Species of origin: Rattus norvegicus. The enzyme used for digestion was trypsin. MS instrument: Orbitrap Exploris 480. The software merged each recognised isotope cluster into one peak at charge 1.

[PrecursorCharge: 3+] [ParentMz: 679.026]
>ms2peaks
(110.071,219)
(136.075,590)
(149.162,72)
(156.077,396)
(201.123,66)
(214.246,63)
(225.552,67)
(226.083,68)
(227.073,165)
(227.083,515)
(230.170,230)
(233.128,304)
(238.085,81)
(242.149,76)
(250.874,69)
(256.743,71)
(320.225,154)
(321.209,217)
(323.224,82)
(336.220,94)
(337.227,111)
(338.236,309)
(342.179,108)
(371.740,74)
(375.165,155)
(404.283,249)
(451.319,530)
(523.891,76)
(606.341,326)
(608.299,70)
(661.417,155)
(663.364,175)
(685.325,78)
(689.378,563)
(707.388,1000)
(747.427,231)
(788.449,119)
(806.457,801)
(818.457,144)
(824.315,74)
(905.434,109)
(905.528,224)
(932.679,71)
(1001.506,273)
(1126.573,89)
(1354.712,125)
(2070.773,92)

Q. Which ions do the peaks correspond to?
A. 156.077: y1 | 342.179: y3 | 1001.506: y9 | 404.283: b1 | 606.341: b3 | 707.388: b4 | 806.457: b5 | 905.528: b6 | 689.378: b4-H2O | 788.449: b5-H2O | 201.123: TV internal | 375.165: PYN internal | 110.071: immonium H | 136.075: immonium Y

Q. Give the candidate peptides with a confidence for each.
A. (tmtpro)-VSDTVVEPYNATLSVH
Reliability: 99%